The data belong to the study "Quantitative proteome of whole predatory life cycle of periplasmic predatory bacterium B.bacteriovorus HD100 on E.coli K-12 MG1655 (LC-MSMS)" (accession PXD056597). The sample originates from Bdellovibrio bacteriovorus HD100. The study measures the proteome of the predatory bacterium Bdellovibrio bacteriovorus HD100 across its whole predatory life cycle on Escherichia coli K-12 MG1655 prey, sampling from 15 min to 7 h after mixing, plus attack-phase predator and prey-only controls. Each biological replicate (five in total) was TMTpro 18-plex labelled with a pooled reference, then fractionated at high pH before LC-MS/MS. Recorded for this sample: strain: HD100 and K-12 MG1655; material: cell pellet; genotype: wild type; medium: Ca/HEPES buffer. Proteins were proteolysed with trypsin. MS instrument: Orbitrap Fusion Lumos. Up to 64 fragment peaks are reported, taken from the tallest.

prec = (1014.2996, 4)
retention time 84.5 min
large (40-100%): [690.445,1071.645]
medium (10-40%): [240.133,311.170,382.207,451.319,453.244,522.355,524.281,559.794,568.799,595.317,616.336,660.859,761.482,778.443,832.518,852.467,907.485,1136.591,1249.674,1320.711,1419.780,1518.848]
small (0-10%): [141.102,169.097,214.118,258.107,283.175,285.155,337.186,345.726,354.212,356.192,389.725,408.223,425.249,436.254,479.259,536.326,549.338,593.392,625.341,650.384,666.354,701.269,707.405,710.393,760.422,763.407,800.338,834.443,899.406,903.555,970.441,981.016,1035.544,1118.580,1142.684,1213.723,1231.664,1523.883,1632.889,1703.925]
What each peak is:
451.319,y1
522.355,y2
593.392,y3
690.445,y4
345.726,y4++
761.482,y5
832.518,y6
903.555,y7
1071.645,y9
536.326,y9++
1142.684,y10
1213.723,y11
1523.883,y15
436.254,b1
549.338,b2
650.384,b3
707.405,b4
778.443,b5
907.485,b6
1035.544,b7
1136.591,b8
1249.674,b9
1320.711,b10
1419.780,b11
1518.848,b12
1632.889,b13
1703.925,b14
1118.580,b8-H2O
1231.664,b9-H2O
141.102,internal AP-CO
169.097,internal AP
214.118,internal VN
240.133,internal AAP
258.107,internal EQ
285.155,internal VNA
311.170,internal AAAP
382.207,internal PAAAA
453.244,internal PAAAAA
479.259,internal PAAAAP
Rank 1: [TMTpro]-MITGAEQTIAVVNAQEEEVAAAPAAAAAPAAAAPAAK[TMTpro] [0.99]
Elemental formula: C164[13C]14H295N43[15N]4O57S
Calculated monoisotopic mass: 4053.1702 Da
Precursor error: -0.2 ppm
Explained intensity: 70%
Backbone bonds with an ion: 25 of 36
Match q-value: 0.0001